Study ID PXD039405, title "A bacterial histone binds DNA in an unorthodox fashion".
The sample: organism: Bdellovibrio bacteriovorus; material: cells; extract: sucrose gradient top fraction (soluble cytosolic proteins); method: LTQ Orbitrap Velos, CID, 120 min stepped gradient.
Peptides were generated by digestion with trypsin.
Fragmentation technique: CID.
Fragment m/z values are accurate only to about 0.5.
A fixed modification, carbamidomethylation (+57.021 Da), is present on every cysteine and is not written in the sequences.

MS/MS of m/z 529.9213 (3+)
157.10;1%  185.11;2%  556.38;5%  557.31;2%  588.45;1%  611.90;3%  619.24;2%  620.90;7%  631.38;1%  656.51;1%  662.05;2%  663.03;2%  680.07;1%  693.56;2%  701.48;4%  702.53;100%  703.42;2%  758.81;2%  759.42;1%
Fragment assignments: 556.38 is y8++; 620.90 is y9++ +E; 702.53 is y10++ +Y; 611.90 is y9-H2O++; 693.56 is y10-H2O++
Possible identities: {"ALYEYDYIWHSK": "good"}
PTMs: none
Molecular formula: C77H102N16O21
Calculated mass: 1586.7405 Da
Precursor mass error: +1.0 ppm
Backbone bonds with an ion: 3 of 11
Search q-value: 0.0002
Taxon: Bdellovibrio bacteriovorus
Observed mass: 1586.742 Da
Order not shown by the fragments: A1-L2, Y5-K12